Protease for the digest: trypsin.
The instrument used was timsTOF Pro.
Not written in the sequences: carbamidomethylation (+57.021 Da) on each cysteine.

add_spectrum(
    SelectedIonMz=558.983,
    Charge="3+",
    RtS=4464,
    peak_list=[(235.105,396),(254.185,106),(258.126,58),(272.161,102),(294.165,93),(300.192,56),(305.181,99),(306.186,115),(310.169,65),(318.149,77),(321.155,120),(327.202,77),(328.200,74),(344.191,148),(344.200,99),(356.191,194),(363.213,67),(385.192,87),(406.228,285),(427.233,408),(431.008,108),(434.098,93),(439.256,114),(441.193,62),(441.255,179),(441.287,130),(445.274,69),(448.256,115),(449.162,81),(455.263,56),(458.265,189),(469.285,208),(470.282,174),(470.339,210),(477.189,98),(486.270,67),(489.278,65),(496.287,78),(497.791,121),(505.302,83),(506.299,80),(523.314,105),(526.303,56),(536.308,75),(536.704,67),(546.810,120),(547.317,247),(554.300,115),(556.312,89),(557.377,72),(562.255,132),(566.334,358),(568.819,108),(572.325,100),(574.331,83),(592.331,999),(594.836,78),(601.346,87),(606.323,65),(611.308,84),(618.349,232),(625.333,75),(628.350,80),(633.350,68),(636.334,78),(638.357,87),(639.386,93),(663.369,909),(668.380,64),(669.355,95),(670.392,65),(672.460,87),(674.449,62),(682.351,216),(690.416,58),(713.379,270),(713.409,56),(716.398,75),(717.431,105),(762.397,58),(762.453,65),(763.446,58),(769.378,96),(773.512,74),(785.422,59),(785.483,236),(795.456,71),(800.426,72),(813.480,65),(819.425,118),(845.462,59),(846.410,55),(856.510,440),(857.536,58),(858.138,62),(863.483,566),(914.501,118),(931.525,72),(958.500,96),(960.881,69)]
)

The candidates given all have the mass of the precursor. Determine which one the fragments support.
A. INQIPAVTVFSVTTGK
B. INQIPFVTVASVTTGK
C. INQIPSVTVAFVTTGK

The answer is B. Matched b and y fragment ions: 7 for A, 10 for B and 6 for C.

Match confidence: 0.99
Fragment annotation: 272.161 [internal-TVA], 300.192 [internal-VTV], 305.181 [y3], 328.200 [a3], 344.200 [internal-PFV], 356.191 [b3], 406.228 [y4], 469.285 [b4], 486.270 [internal-QIPF], 505.302 [y5], 546.810 [y11-NH3++], 566.334 [b5], 574.331 [y6-H2O], 592.331 [y6], 594.836 [y12-H2O++], 663.369 [y7], 713.409 [b6], 845.462 [y9-H2O], 863.483 [y9]
Likely co-fragmented peptide: RPELDAYLVATSIAR, 3+, precursor 558.98. Ions: 496.287 [b4], 547.317 [y5], 682.351 [b6], 717.431 [y7], 958.500 [b8]